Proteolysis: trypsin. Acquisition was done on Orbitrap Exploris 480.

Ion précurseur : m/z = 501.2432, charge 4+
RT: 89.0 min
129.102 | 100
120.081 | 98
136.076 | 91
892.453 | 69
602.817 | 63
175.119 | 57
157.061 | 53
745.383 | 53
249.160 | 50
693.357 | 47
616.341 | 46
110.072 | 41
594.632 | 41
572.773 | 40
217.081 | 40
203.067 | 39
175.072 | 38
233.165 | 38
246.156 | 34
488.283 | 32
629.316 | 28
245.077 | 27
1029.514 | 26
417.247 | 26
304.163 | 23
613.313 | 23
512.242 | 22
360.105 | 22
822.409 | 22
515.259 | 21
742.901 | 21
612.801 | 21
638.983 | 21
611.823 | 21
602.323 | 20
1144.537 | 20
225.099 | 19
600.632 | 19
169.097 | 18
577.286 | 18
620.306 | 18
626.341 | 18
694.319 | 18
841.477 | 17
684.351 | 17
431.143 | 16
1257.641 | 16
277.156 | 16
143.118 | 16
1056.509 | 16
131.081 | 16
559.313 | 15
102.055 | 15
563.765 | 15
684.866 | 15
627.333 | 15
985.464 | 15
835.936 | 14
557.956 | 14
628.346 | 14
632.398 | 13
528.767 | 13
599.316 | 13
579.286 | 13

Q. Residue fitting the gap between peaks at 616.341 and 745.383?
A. The peaks are 129.042 apart, matching glutamate (E) with residue mass 129.043.

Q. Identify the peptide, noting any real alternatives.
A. SDEDAVKLN(+0.98)HFEQAIER
Confidence: confident

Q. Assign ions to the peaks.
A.
102.055  Imm-E
110.072  Imm-H
120.081  Imm-F
175.072  a2
175.119  y1
203.067  b2
217.081  DE-CO internal
245.077  DE internal
304.163  y2
360.105  DED internal
417.247  y3
431.143  DEDA internal
488.283  y4
515.259  y8 2+
563.765  y9-H2O 2+
572.773  y9 2+
599.316  y5-NH3
600.632  y15 3+
616.341  y5
620.306  y10-H2O 2+
629.316  y10 2+
638.983  y16 3+
684.351  y11-H2O 2+
693.357  y11 2+
742.901  y12 2+
745.383  y6
835.936  y14 2+
892.453  y7
1029.514  y8
1144.537  y9
1257.641  y10

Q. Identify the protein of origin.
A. Mitochondrial inner membrane m-AAA protease component YTA12 (YTA12, P40341), residues 574 to 590.

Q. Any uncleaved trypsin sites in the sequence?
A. Cleavage did not occur after K7; the total is 1.